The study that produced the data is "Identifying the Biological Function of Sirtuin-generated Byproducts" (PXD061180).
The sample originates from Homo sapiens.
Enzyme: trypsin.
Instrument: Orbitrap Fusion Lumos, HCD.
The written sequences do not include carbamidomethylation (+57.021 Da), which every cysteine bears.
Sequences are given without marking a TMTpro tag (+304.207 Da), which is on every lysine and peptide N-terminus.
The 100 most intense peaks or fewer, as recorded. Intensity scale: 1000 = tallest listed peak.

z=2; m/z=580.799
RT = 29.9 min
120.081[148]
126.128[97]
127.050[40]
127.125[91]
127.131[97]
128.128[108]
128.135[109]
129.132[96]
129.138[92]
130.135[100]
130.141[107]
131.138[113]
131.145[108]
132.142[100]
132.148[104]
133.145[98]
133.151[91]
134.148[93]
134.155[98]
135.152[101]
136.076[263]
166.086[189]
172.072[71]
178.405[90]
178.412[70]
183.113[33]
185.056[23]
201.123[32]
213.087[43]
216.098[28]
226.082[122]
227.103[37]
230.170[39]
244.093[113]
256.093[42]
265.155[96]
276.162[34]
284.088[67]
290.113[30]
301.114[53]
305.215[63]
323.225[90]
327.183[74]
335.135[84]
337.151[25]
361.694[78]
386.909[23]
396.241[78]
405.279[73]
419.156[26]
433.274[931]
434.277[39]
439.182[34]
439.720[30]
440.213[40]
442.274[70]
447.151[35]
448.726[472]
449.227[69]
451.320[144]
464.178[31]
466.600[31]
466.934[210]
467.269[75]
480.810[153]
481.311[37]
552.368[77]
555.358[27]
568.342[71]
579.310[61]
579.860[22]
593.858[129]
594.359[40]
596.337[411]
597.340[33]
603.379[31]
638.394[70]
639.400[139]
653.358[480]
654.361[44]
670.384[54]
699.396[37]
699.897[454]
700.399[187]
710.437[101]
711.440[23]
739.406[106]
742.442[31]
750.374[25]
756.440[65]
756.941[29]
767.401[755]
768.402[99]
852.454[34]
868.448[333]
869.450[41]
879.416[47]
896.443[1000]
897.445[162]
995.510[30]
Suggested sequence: QYGNEVF
Match confidence: 0.99
Could also be: none
Molecular formula: C47[13C]7H78N10[15N]2O16; Intensity explained: 66%; Source protein: T-complex protein 1 subunit theta (CCT8, P50990); Location: 172-178; Protein's organism: Homo sapiens; Observed mass: 1159.583 Da; Termini: one end was not made by the enzyme; Residues whose order the peaks leave open: none
Assignments:
ion	m/z
y1	166.086
y2	265.155
b1	433.274
b2	596.337
b3	653.358
b4	767.401
b5	896.443
b6	995.510
b4-NH3	750.374
b5-NH3	879.416
a1	405.279
a2	568.342
a4	739.406
a5	868.448
internal-GN	172.072
internal-NE-CO	216.098
internal-NE-H2O	226.082
internal-NE	244.093
internal-GNE	301.114
internal-YGN	335.135
internal-YGNE	464.178
immonium F	120.081
immonium Y	136.076
tag ion	305.215
reporter	126.128
reporter	127.125
reporter	127.131
reporter	128.128
reporter	128.135
reporter	129.132
reporter	129.138
reporter	130.135
reporter	130.141
reporter	131.138
reporter	131.145
reporter	132.142
reporter	132.148
reporter	133.145
reporter	133.151
reporter	134.148
reporter	134.155
reporter	135.152
b1 M+1	434.277
b2 M+1	597.340
b3 M+1	654.361
b4 M+1	768.402
a5 M+1	869.450
b5 M+1	897.445